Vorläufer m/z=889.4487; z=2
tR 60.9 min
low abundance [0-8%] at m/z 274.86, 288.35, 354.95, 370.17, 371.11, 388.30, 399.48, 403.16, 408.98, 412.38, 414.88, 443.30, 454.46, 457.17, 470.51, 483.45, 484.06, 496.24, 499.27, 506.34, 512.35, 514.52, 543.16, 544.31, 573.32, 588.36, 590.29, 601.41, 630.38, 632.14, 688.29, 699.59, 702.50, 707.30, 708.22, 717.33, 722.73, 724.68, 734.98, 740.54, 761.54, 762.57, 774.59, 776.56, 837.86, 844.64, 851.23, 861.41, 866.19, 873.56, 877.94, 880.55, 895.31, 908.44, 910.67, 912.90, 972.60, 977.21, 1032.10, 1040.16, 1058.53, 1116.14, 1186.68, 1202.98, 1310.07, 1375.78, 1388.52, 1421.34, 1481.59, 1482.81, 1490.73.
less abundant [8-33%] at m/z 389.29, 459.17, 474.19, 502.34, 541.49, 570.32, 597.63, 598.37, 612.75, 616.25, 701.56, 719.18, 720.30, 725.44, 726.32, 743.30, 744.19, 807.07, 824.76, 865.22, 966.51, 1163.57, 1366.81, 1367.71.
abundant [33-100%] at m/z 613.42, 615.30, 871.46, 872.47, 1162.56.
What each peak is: 1162.56 [y_9]; 1163.57 [y_9 iso1]; 598.37 [b_7-H2O]; 1366.81 [y_11]; 966.51 [y_7]; 1367.71 [y_11 iso1]; 865.22 [y_6]; 288.35 [y_2]; 412.38 [b_5]; 1490.73 [b_14]; 866.19 [y_6 iso1]; 1375.78 [b_13]; 403.16 [y_3]; 1058.53 [b_11-H2O]; 1481.59 [y_12]; 588.36 [a_7]
Possible sequences: {"GPAADGFPVTYIWDIR": "almost certain"}
Modifications: none; Chemical formula: C84H120N20O23; Calculated mass: 1776.8835 Da; Intensity explained: 26%; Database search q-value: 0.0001; Measured neutral mass: 1776.883 Da; Residues the ladder does not order: G1-A4, G6-F7, P8-V9, Y11-W13, I15-R16

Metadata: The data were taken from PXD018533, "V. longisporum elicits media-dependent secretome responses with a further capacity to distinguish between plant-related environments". Organism(s): Verticillium longisporum. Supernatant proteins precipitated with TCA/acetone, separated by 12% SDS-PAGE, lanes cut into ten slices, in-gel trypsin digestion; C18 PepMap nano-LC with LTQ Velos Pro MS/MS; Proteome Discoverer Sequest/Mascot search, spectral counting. Recorded for this sample: strain: Vl43; material: culture supernatant (exoproteome); medium: simulated xylem medium; time: 4 days in test medium after 4 days pre-culture. Protein cleavage by trypsin. Instrument: LTQ Orbitrap Velos (fragmentation by CID). Fragment m/z values are accurate only to about 0.5.